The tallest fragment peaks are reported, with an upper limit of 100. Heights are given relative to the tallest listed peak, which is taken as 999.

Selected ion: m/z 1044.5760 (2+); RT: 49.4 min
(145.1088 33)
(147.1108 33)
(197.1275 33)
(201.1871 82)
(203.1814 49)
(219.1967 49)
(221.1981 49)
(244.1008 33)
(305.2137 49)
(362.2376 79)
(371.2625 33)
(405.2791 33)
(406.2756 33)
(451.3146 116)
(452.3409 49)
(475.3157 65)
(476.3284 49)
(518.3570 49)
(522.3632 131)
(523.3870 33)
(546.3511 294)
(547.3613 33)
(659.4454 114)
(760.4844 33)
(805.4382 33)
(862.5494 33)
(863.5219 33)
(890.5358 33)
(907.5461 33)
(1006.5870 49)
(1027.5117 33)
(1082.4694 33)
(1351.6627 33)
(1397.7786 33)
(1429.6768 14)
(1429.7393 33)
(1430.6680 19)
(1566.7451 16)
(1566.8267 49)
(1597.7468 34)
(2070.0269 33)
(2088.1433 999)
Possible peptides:
1) [+304.2054]-GLAITFVSDENDAK[+304.2054] [99%]
Chemical formula: C78[13C]14H150N22[15N]2O30
Theoretical neutral mass: 2087.1360 Da
Explained intensity: 65%
Backbone bonds with an ion: 8 of 13
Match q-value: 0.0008
Observed mass: 2087.137 Da
Order not fixed by the main ion series: V7-D12
Assignments: 305.2137 -> cleaved tag | 362.2376 -> b1 | 451.3146 -> y1 | 475.3157 -> b2 | 518.3570 -> a3 | 522.3632 -> y2 | 546.3511 -> b3 | 659.4454 -> b4 | 760.4844 -> b5 | 907.5461 -> b6 | 1429.7393 -> y10 | 2088.1433 -> precursor

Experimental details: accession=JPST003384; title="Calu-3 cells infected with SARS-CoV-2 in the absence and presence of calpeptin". The sample comes from Homo sapiens. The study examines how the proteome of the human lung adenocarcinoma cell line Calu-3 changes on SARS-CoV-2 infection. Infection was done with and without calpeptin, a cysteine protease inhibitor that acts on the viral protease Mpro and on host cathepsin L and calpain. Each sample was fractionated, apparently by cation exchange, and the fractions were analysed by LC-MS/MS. Conditions of this sample: strain: Calu-3; material: cells. enzyme=trypsin. Instrument = TripleTOF 5600.